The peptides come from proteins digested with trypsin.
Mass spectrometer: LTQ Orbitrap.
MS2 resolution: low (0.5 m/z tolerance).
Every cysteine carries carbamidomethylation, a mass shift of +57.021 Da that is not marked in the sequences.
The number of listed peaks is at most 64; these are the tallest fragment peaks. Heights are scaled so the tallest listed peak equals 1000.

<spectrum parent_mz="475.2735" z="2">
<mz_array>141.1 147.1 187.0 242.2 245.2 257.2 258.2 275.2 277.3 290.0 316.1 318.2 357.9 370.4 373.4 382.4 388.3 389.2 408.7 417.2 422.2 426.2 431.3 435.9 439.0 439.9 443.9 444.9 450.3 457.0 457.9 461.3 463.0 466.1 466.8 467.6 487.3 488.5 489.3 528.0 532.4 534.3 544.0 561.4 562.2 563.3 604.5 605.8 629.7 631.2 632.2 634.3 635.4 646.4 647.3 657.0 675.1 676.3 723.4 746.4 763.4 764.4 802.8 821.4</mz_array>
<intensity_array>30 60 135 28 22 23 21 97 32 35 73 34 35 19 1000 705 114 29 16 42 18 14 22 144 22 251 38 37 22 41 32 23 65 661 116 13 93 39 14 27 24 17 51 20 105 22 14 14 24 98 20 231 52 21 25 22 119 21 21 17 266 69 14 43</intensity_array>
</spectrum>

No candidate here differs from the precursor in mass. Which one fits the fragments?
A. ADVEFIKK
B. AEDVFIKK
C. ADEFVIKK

Answer: C

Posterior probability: 0.99
Ions assigned: 147.1 is y1, 187.0 is b2, 257.2 is y2-H2O, 275.2 is y2, 316.1 is b3, 373.4 is y6-H2O 2+, 382.4 is y6 2+, 388.3 is y3, 389.2 is y3 13C, 439.9 is y7 2+, 463.0 is b4, 466.1 is precursor-H2O 2+, 487.3 is y4, 488.5 is y4 13C, 562.2 is b5, 563.3 is b5 13C, 634.3 is y5, 635.4 is y5 13C, 675.1 is b6, 763.4 is y6, 764.4 is y6 13C